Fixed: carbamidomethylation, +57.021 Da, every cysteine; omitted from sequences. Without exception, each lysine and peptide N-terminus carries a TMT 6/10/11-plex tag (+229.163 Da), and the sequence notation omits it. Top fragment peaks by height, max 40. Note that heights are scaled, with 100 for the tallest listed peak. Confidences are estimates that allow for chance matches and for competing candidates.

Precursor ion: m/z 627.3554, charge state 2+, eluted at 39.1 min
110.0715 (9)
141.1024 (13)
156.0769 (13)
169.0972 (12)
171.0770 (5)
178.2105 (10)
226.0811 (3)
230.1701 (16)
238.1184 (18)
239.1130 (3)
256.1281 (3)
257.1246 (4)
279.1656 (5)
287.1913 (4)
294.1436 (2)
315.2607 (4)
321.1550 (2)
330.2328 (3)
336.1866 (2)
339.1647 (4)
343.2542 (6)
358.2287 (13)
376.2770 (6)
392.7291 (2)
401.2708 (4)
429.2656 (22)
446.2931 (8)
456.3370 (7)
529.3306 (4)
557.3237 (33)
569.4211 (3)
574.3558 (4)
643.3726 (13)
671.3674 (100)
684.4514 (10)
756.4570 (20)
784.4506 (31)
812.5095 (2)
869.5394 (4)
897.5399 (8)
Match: ILLDQGQTH - firm, 99%
Modified residues: only the fixed ones | Mass error: -1.3 ppm | Observed mass: 1252.696 Da | Order not shown by the fragments: none
Labelled peaks:
230.1701	tag ion
156.0769	y1
684.4514	b4
110.0715	H immonium
456.3370	b2
343.2542	b1
869.5394	b6
257.1246	y2
315.2607	a1
569.4211	b3
239.1130	y2-H2O
812.5095	b5

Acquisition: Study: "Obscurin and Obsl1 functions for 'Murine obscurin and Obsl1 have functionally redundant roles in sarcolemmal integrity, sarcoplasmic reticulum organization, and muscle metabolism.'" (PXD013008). In terms of species, the sample is from Mus musculus. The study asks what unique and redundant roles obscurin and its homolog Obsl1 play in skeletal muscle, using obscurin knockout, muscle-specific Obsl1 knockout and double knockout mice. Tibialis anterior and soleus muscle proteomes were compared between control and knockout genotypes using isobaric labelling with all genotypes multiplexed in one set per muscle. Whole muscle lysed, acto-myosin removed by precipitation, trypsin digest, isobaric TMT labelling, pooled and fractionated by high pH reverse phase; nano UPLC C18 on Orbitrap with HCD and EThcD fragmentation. Recorded for this sample: run type: fraction series; material: tibialis anterior muscle. The digest was prepared with trypsin. Fragment spectra were generated by HCD and measured on LTQ Orbitrap Elite.